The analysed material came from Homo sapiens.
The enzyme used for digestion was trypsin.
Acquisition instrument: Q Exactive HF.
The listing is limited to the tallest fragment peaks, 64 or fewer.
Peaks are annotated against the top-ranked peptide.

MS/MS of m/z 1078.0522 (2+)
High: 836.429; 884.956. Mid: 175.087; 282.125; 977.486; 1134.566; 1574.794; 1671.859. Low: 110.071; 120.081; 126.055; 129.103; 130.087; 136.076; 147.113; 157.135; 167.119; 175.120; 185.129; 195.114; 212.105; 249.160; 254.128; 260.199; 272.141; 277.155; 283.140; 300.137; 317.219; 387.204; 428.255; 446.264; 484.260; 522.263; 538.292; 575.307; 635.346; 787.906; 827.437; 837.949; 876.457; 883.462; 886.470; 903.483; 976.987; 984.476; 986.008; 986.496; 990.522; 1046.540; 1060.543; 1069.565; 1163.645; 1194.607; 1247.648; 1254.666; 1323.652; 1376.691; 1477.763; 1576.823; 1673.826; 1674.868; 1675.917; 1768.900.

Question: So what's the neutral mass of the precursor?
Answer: A neutral mass of 2154.090 Da follows from (m/z − 1.00728) × 2.

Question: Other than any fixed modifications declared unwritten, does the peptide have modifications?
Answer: Yes - oxidation on W3.

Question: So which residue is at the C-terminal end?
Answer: The residue is lysine (K).

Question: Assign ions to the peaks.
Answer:
y1 +K: 147.113
y2 +I: 260.199
y3 +G: 317.219
y4 +E: 446.264
y5 +E: 575.307
y9: 903.483
y10 +S: 990.522
y12 +GS: 1134.566
y13 +L: 1247.648
y14 +E: 1376.691
y15 +T: 1477.763
y16 +P: 1574.794
y16^2: 787.906
y17 +P: 1671.859
y17^2: 836.429
y18 +P: 1768.900
y18^2: 884.956
y19^2 +W(ox): 986.008
b2 +IA: 185.129
b3 +W(ox): 387.204
b4 +P: 484.260
y1-H2O: 129.103
y1-NH3: 130.087
y4-H2O: 428.255
y9-NH3: 886.470
y17-H2O^2: 827.437
y18-NH3^2: 876.457
y19-H2O^2: 976.987
y19-NH3^2: 977.486
b2-H2O: 167.119
b10-H2O: 1060.543
a2: 157.135
int(PP): 195.114
int(W(ox)P-CO): 272.141
int(W(ox)P): 300.137
int(PPPTE): 522.263
int(PPTEL): 538.292
int(PPPTEL): 635.346

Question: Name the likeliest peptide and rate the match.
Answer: IAW(ox)PPPTELGSSGSALEEGIK
Posterior probability: 0.90

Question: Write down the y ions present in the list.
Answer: y1, y2, y3, y4, y5, y9, y10, y12, y13, y14, y15, y16, y17, y18 and y19.

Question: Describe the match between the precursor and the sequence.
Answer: Calc. m/z 1078.0495, error +2.5 ppm.

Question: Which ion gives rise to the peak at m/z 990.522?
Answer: The peak at m/z 990.522 comes from y10, that is, the last 10 residues (SGSALEEGIK), charge 1+.

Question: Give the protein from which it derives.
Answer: LIM domain and actin-binding protein 1 (LIMA1, Q9UHB6), residues 530 to 550.